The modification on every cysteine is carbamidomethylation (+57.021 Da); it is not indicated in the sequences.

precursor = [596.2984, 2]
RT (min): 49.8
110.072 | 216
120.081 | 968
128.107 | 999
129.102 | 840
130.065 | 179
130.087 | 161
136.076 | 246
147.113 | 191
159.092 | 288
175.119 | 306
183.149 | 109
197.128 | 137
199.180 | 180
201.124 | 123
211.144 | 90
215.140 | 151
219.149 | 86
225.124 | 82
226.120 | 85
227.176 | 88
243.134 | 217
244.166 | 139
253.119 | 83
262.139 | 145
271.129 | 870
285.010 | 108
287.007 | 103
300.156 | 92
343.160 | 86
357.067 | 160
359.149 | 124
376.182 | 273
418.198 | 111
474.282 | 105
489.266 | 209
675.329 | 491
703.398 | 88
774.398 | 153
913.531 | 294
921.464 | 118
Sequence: [+42.0106]-IDFVGELNDK, confident, 99%
Mods: acetylation on the N-terminus | Calculated mass: 1190.5819 Da | Bond coverage: 7 of 9 | Stretches of unproven order: I1-D2, G5-E6
Peak identities: a1 128.107 | immonium F 120.081 | b2 271.129 | y1-H2O 129.102 | y6 675.329 | y3 376.182 | a2 243.134 | y4 489.266 | y1 147.113 | y1-NH3 130.087 | y7 774.398 | y2 262.139 | y8 921.464 | b3 418.198 | internal-GEL 300.156 | internal-LND 343.160 | b2-H2O 253.119

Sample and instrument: Taxonomy: Homo sapiens. For digestion, trypsin was used. Acquired with HCD fragmentation.